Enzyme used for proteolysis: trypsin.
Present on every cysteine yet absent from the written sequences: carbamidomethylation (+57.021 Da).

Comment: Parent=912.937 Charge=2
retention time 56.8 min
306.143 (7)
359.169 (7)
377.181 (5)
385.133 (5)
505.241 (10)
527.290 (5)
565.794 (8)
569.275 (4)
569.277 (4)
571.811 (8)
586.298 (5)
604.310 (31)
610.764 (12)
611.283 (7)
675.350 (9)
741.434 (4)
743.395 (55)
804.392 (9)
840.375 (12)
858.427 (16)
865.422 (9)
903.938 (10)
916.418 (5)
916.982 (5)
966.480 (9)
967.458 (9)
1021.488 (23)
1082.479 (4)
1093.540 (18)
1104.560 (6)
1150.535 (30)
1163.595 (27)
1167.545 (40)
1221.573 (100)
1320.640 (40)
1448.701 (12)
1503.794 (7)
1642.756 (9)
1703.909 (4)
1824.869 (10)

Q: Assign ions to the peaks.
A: 743.395 = y7, 858.427 = y8, 1021.488 = y9, 1150.535 = y10, 1221.573 = y11, 611.283 = y11++, 1320.640 = y12, 1448.701 = y13, 306.143 = b3, 377.181 = b4, 505.241 = b5, 604.310 = b6, 675.350 = b7, 804.392 = b8, 967.458 = b9, 1082.479 = b10, 359.169 = b4-H2O, 586.298 = b6-H2O, 903.938 = precursor-H2O++, 1824.869 = precursor

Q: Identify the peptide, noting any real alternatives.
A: GFTAQVAEYDPDGDVIK
P(correct): 99%
Lower-ranked matches: none

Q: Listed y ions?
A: y7, y8, y9, y10, y11, y12 and y13.